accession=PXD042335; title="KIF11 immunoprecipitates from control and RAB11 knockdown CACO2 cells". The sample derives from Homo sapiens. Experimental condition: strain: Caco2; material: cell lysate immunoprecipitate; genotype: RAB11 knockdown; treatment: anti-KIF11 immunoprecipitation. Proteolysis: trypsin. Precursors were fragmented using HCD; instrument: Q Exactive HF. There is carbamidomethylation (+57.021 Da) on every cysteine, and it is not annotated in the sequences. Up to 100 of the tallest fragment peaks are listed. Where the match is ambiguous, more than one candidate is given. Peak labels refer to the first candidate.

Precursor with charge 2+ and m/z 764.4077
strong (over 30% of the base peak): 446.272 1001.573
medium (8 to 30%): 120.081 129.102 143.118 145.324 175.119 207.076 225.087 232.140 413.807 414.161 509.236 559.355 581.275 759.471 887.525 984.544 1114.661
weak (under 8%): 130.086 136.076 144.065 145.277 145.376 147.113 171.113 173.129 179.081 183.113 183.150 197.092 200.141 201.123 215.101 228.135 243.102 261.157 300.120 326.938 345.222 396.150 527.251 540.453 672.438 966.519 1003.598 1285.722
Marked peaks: 175.119: y1 +R | 232.140: y2 +G | 345.222: y3 +L | 446.272: y4 +T | 559.355: y5 +L | 672.438: y6 +L | 759.471: y7 +S | 887.525: y8 +Q | 1001.573: y9 +N | 1114.661: y10 +I | 1285.722: y12 +GN | 300.120: b3 +(ac)-EAG | 414.161: b4 +N | 527.251: b5 +I | 984.544: y9-NH3 | 225.087: b2-H2O | 396.150: b4-H2O | 509.236: b5-H2O | 144.065: a1 | 215.101: a2 | 143.118: internal-LG-CO | 171.113: internal-LG | 173.129: internal-SL-CO | 183.113: internal-SL-H2O | 200.141: internal-NI-CO | 201.123: internal-SL | 228.135: internal-NI
Assignment: (ac)-EAGNINQSLLTLGR
Match probability: 65%
Could also be: anything else 35%